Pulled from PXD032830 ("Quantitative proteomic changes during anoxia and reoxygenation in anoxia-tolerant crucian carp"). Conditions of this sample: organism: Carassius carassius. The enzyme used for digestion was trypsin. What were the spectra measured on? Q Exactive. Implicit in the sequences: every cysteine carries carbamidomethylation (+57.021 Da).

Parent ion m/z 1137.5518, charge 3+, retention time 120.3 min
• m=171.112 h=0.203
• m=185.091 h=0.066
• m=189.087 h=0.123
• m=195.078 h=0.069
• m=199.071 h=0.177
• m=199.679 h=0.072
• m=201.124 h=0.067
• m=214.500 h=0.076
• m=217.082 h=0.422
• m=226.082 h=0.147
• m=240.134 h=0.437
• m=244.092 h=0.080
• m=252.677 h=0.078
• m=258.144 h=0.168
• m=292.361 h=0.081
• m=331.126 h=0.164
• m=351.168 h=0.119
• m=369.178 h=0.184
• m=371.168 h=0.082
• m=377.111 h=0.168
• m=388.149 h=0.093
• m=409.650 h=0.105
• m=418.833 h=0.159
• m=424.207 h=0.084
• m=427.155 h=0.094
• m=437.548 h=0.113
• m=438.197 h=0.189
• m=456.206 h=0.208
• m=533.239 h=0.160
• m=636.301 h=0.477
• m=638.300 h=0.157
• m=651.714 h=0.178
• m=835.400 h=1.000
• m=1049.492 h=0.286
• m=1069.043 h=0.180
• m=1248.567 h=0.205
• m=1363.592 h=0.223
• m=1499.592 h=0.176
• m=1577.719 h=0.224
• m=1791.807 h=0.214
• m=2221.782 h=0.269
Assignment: GLSENPSYANVVFLKVDVDDAQDVAQSCEIK
Match confidence: 0.90
Modifications: only the fixed ones
Elemental formula: C147H232N38O53S
Intensity explained: 65%
Bond coverage: 9 of 30
Measured neutral mass: 3409.634 Da
Marked peaks: {"835.400": "y7", "636.301": "y5", "240.134": "b3-H2O", "217.082": "internal-SE", "1049.492": "y9", "1577.719": "y14", "1363.592": "y12", "1791.807": "y16", "1248.567": "y11", "171.112": "b2", "369.178": "b4-H2O", "199.071": "internal-SE-H2O", "377.111": "internal-SCE", "258.144": "b3", "331.126": "internal-SEN", "226.082": "internal-EN-H2O", "189.087": "internal-SE-CO", "244.092": "internal-EN", "201.124": "internal-LS", "185.091": "internal-PS"}